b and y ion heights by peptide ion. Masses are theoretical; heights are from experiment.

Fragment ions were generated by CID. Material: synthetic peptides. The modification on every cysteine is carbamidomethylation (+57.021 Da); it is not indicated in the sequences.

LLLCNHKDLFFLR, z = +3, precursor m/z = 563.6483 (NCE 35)
(175.119 11) y1
(218.139 1) y3 2+
(227.175 121) b2
(288.203 9) y2
(291.674 2) y4 2+
(340.259 15) b3
(348.216 2) y5 2+
(376.200 3) b6 2+
(405.729 3) y6 2+
(435.271 51) y3
(440.247 19) b7 2+
(469.777 32) y7 2+
(497.761 57) b8 2+
(500.290 15) b4
(538.306 22) y8 2+
(554.303 107) b9 2+
(582.340 87) y4
(595.327 65) y9 2+
(614.333 13) b5
(627.837 39) b10 2+
(675.343 331) y10 2+
(695.424 67) y5
(701.371 11) b11 2+
(731.885 999) y11 2+
(751.392 22) b6
(757.913 7) b12 2+
(788.427 291) y12 2+
(810.451 71) y6
(879.487 2) b7
(938.546 13) y7
(994.514 3) b8
(1075.605 5) y8
(1107.598 1) b9
(1189.648 2) y9
(1254.666 1) b10
(1401.735 1) b11

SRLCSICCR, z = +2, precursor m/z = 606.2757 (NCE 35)
(175.119 61) y1
(244.140 189) b2
(259.131 12) b4 2+
(335.150 172) y2
(348.152 9) y5 2+
(357.224 98) b3
(359.189 18) b6 2+
(428.167 41) y6 2+
(439.205 15) b7 2+
(484.709 57) y7 2+
(495.180 550) y3
(517.255 230) b4
(519.220 16) b8 2+
(562.760 102) y8 2+
(608.264 30) y4
(695.296 911) y5
(717.371 625) b6
(855.327 848) y6
(877.402 493) b7
(968.411 999) y7
(1037.432 199) b8

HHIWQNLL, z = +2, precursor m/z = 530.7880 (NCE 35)
(245.186 33) y2
(275.125 15) b2
(351.677 10) b5 2+
(359.229 22) y3
(388.209 34) b3
(408.699 257) b6 2+
(462.259 1) y7 2+
(465.241 999) b7 2+
(487.287 43) y4
(574.288 35) b4
(673.367 30) y5
(702.347 53) b5
(786.451 7) y6
(816.390 86) b6
(923.510 1) y7
(929.474 26) b7